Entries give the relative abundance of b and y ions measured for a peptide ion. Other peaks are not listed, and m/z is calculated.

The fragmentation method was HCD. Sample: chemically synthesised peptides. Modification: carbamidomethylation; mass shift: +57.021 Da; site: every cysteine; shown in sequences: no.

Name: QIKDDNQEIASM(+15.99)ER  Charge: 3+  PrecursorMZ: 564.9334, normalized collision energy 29
175.119 7 y1
242.150 1 b2
269.618 4 y4++
304.162 2 y2
305.137 6 y5++
357.674 10 b6++
361.679 2 y6++
421.704 4 b7++
451.197 7 y3
486.225 9 b8++
538.229 40 y4
547.251 5 y9++
600.299 2 b5
609.266 100 y5
714.342 11 b6
722.350 47 y6
726.325 8 y12++
842.400 4 b7
851.393 21 y7
971.443 10 b8

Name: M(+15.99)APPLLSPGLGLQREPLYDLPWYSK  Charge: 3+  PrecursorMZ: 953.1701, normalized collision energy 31
147.113 23 y1
219.080 40 b2
234.145 54 y2
316.133 27 b3
397.208 69 y3
583.287 15 y4
639.353 12 b6
680.340 100 y5
793.424 73 y6
908.451 12 y7
932.983 10 y15++
993.544 29 b10
1018.036 8 y17++
1066.562 60 y18++
1071.515 8 y8
1110.078 63 y19++
1166.620 33 y20++
1223.162 17 y21++
1271.689 46 y22++
1281.651 10 y10
1320.215 48 y23++

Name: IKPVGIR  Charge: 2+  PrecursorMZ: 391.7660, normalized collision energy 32
175.119 27 y1
242.186 3 b2
271.176 8 y5++
288.203 1 y2
335.224 3 y6++
339.239 3 b3
345.224 10 y3
444.293 11 y4
541.346 100 y5
669.441 2 y6

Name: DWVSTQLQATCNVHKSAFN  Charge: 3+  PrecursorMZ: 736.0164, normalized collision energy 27
133.061 8 y1
280.129 4 y2
302.114 100 b2
401.182 18 b3
438.198 2 y4
488.214 4 b4
538.751 2 y9++
566.293 7 y5
589.275 3 y10++
624.793 7 y11++
688.822 9 y12++
703.352 8 y6
745.364 18 y13++
802.421 2 y7
809.394 11 y14++
830.404 2 b7
859.918 18 y15++
903.434 77 y16++
916.464 4 y8
952.968 45 y17++
1076.494 3 y9
1177.542 5 y10
1248.579 6 y11

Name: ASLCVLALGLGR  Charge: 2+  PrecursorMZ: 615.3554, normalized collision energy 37
159.076 9 b2
175.119 15 y1
232.140 7 y2
272.160 7 b3
345.224 5 y3
402.246 33 y4
432.191 4 b4
515.330 31 y5
531.260 2 b5
586.367 62 y6
699.451 100 y7
798.520 62 y8
958.550 52 y9
1071.634 7 y10

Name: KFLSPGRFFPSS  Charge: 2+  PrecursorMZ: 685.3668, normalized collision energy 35
193.082 3 y2
276.171 16 b2
290.135 29 y3
389.255 12 b3
437.203 4 y4
447.727 3 y8++
476.287 11 b4
540.803 3 b9++
589.329 3 b10++
630.361 1 b6
632.846 1 b11++
740.373 3 y6
786.462 3 b7
797.394 8 y7
894.447 100 y8
933.531 1 b8
981.479 90 y9
1080.599 11 b9
1094.563 97 y10
1241.631 56 y11

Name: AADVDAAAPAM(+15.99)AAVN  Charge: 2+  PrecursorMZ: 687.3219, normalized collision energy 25
133.061 38 y1
143.081 3 b2
232.129 31 y2
258.108 23 b3
303.166 3 y3
357.177 20 b4
374.203 2 y4
472.204 20 b5
521.239 3 y5
543.241 28 b6
592.276 1 y6
614.278 59 b7
685.315 56 b8
689.329 100 y7
760.366 34 y8
831.403 5 y9
853.405 3 b10
902.440 2 y10
1000.440 9 b11
1017.467 2 y11
1071.478 12 b12
1142.515 24 b13
1241.583 6 b14

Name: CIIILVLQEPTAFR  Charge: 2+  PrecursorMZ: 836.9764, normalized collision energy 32
175.119 21 y1
274.122 100 b2
387.206 100 b3
500.290 42 b4
591.325 50 y5
613.374 15 b5
712.443 8 b6
720.367 18 y6
848.426 50 y7
961.510 94 y8
1060.579 91 y9
1173.663 91 y10
1286.747 61 y11
1399.831 34 y12

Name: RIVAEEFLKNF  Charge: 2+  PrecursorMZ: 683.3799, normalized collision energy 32
166.086 6 y1
270.192 1 b2
280.129 16 y2
349.695 1 b6++
369.261 3 b3
408.224 21 y3
423.229 1 b7++
440.298 4 b4
521.308 3 y4
543.819 3 b9++
569.341 12 b5
600.840 37 b10++
668.377 1 y5
698.383 51 b6
845.452 66 b7
958.536 100 b8
1086.631 33 b9

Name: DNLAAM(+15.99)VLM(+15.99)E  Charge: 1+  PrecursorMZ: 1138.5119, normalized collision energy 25
295.096 46 y2
408.180 42 y3
414.198 47 b4
485.235 35 b5
507.248 38 y4
632.271 85 b6
654.284 74 y5
725.321 33 y6
731.339 100 b7
844.423 36 b8

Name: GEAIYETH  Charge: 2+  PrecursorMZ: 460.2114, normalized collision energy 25
156.077 24 y1
187.071 100 b2
257.124 26 y2
258.108 78 b3
367.179 2 y6++
371.193 10 b4
386.167 17 y3
549.230 91 y4
662.314 26 y5
733.352 31 y6

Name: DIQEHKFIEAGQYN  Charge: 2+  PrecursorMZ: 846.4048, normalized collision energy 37
133.061 100 y1
229.118 86 b2
296.124 85 y2
357.177 50 b3
449.725 7 b7++
486.219 28 b4
570.788 7 b9++
623.278 52 b5
751.373 61 b6
898.442 50 b7
1011.526 18 b8
1140.568 11 b9
1211.605 9 b10
1268.627 10 b11
1396.686 6 b12

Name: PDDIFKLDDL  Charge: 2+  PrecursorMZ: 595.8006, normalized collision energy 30
132.102 22 y1
213.087 54 b2
247.129 20 y2
328.114 100 b3
362.156 5 y3
441.198 30 b4
472.740 24 b8++
475.240 6 y4
530.253 30 b9++
588.266 19 b5
603.335 35 y5
716.361 9 b6
750.403 63 y6
829.445 10 b7
863.487 16 y7
944.472 12 b8
978.514 36 y8
1059.499 9 b9
1093.541 44 y9